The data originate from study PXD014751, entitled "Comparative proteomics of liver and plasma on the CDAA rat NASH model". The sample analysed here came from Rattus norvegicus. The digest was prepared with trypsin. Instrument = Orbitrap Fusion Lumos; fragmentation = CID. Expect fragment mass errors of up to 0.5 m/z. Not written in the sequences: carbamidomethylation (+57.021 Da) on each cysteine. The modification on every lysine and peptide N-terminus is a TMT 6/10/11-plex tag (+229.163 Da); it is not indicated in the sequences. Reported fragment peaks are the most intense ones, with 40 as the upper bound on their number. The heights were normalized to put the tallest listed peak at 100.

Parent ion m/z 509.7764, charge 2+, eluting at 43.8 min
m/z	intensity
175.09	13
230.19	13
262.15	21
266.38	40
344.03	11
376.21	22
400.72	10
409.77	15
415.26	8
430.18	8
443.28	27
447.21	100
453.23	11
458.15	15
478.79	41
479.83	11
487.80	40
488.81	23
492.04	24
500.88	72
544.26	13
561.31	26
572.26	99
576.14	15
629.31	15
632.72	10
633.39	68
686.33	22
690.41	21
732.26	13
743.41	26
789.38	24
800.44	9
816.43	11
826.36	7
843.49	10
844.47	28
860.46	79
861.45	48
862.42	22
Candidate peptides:
  GGVEGGGTR [99%]
Monoisotopic mass: 1017.5406 Da; Intensity explained: 44%; Backbone bonds with an ion: 7 of 8; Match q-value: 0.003; Protein: N-acetyl-D-glucosamine kinase (Nagk, P81799); Position in protein: 6-14; Measured neutral mass: 1017.538 Da; Cleavage: one end was not made by the enzyme; Residues the ladder does not order: G2-V3
Matched peaks:
y1+	175.09
a3+	415.26
y5-NH3+	430.18
b3+	443.28
y5+	447.21
p-H2O++	500.88
a4+	544.26
b4+	572.26
y6+	576.14
b5+	629.31
b6+	686.33
y8+	732.26
b7+	743.41
a8+	816.43
b8-H2O+	826.36
b8+	844.47